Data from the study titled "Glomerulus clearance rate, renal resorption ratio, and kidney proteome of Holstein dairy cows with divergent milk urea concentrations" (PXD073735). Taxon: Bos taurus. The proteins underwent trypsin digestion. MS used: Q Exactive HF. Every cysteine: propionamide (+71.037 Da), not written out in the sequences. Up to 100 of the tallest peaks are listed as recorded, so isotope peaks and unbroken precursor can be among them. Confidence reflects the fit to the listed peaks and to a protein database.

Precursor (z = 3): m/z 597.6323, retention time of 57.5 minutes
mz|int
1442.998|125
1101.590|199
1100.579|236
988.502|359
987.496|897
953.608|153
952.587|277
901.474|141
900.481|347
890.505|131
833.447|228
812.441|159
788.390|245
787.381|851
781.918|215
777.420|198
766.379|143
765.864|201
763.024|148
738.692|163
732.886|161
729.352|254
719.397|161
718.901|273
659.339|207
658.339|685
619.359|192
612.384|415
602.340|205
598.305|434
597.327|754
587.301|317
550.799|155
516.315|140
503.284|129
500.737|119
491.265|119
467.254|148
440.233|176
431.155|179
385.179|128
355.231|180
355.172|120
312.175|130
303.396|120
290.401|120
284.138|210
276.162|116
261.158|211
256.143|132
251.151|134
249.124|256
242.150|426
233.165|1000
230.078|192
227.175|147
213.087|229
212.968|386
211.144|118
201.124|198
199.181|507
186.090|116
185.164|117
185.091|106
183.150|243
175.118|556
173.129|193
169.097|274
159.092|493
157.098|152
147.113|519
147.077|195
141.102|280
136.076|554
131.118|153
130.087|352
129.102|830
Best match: IFNDNSLSIEAFQHR
Estimated confidence: near certain
Calculated mass: 1789.8747 Da
Explained intensity: 30%
Backbone bonds with an ion: 9 of 14
From protein: Signal transducer and activator of transcription (STAT6, F1MGJ4)
Location: 481-495
Residues whose order the peaks leave open: I1-F2, N3-S6, S8-I9
Peak identities: 233.17: a2 | 987.50: y8 | 787.38: y6 | 658.34: y5 | 175.12: y1 | 988.50: y8 isotope | 587.30: y4 | 788.39: y6 isotope | 1100.58: y9 | 261.16: b2 | 659.34: y5 isotope | 765.86: y13 2+ | 1101.59: y9 isotope | 440.23: y3 | 312.18: y2